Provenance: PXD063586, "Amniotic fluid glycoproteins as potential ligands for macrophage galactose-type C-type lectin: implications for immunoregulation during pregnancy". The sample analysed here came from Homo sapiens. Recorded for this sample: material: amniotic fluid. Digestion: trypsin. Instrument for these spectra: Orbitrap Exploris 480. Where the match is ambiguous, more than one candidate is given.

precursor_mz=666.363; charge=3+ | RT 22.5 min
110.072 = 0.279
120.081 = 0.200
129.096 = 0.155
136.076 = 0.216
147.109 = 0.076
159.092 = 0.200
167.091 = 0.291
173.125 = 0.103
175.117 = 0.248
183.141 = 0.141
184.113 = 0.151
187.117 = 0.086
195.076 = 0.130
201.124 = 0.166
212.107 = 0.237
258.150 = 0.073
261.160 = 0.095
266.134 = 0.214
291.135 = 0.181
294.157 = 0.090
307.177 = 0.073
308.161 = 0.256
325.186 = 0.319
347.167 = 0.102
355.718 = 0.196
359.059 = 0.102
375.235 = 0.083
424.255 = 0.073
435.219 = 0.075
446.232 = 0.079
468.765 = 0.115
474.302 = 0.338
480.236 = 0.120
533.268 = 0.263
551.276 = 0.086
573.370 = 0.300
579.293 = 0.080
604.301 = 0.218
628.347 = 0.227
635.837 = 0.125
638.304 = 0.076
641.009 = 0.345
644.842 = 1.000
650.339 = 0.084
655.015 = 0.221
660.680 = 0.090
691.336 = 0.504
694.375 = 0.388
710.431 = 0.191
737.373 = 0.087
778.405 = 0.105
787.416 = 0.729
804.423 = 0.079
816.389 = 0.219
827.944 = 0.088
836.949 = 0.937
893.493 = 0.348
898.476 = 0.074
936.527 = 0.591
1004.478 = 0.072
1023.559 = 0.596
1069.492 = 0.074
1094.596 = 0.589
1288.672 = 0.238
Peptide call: NPLVWVH(cam)ASPEHVVVTR (probable, 90%)
PTMs: carbamidomethylation on H7
Elemental formula: C91H141N27O24
Share of listed intensity explained: 65%
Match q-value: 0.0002
Precursor neutral mass: 1996.067 Da
Stretches of unproven order: P10-E11, V15-T16
Ion assignments:
  110.072 immonium H
  159.092 immonium W
  175.117 y1
  195.076 b2-NH3
  201.124 int VT
  294.157 int VH(cam)
  307.177 b3-H2O
  308.161 b3-NH3
  325.186 b3
  355.718 y6++
  375.235 y3
  424.255 b4
  468.765 y8++
  474.302 y4
  480.236 int WVH(cam)
  551.276 int WVH(cam)A
  573.370 y5
  628.347 y16+++
  635.837 y11-H2O++
  644.842 y11++
  660.680 prec-NH3+++
  694.375 y12++
  710.431 y6
  778.405 y13-H2O++
  787.416 y13++
  827.944 y14-H2O++
  836.949 y14++
  893.493 y15++
  936.527 y8
  1023.559 y9
  1094.596 y10
  1288.672 y11